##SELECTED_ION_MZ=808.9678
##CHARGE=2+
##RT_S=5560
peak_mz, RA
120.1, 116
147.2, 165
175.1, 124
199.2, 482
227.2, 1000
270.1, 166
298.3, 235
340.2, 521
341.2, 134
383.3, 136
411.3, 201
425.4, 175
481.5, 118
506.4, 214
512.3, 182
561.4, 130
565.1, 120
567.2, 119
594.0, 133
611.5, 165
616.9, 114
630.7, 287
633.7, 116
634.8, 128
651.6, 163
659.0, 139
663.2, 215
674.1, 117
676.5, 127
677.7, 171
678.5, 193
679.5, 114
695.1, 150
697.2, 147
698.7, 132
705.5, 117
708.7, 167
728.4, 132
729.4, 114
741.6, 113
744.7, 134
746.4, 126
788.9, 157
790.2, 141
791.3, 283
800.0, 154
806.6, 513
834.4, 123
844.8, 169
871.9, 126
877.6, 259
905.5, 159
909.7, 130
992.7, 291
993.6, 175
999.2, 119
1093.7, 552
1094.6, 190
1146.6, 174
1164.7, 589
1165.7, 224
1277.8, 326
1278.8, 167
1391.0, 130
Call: LLLLATDAGAGDFVLK (99%)
Modifications: none
Precursor mass error: +1.6 ppm
Share of listed intensity explained: 51%
Backbone bonds with an ion: 10 of 15
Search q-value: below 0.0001
Protein match: Transmembrane protein (TGME49_204310, S8GDY9)
Species: Toxoplasma gondii
Measured neutral mass: 1615.921 Da
Labelled peaks:
147.2	y1 +K
506.4	y4 +FVL
678.5	y6 +GD
806.6	y8 +GA
877.6	y9 +A
992.7	y10 +D
1093.7	y11 +T
1164.7	y12 +A
1277.8	y13 +L
1391.0	y14 +L
227.2	b2 +LL
340.2	b3 +L
1146.6	y12-H2O
199.2	a2
425.4	a4
800.0	parent-H2O++
120.1	immonium F
993.6	y10 iso1
1094.6	y11 iso1
1165.7	y12 iso1
1278.8	y13 iso1

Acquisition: The analysed material came from Toxoplasma gondii. The digestion used trypsin. The peptides were measured on Orbitrap Eclipse. Fragment m/z values are accurate only to about 0.5.